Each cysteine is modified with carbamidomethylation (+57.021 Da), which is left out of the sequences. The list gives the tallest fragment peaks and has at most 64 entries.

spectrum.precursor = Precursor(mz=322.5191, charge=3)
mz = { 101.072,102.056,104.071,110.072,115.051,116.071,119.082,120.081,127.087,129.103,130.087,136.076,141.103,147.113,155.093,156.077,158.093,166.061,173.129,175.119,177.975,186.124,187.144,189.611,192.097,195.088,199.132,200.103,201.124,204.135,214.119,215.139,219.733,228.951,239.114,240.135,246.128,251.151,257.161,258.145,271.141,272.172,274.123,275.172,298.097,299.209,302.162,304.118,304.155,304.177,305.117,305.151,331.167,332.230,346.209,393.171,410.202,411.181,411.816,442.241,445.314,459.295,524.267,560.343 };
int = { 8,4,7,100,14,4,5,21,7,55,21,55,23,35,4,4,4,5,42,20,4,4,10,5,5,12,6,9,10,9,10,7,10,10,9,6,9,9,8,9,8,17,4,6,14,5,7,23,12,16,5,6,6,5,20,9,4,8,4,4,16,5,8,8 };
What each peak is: 147.11: y1, 275.17: y2, 346.21: y3, 459.30: y4, 560.34: y5, 129.10: y1-H2O, 130.09: y1-NH3, 257.16: y2-H2O, 258.15: y2-NH3, 302.16: b4-NH3++, 101.07: Q immonium, 136.08: Y immonium
Putative peptide: YK[+114.0429]TLAQK [90%] or YKNITAQK [10%]
Another sequence also explains some of the peaks.
Molecular formula: C43H72N12O13; Error: +1.3 ppm; Intensity explained: 29%; Backbone bonds with an ion: 5 of 6; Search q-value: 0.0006; From protein: CCAAT/enhancer-binding protein zeta (CEBPZ, Q03701); Taxon: Homo sapiens; Order not fixed by the main ion series: Y1-K2

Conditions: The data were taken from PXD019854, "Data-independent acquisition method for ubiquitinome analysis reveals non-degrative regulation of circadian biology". Organism: Homo sapiens. The digest was prepared with trypsin. These are HCD spectra acquired on Q Exactive.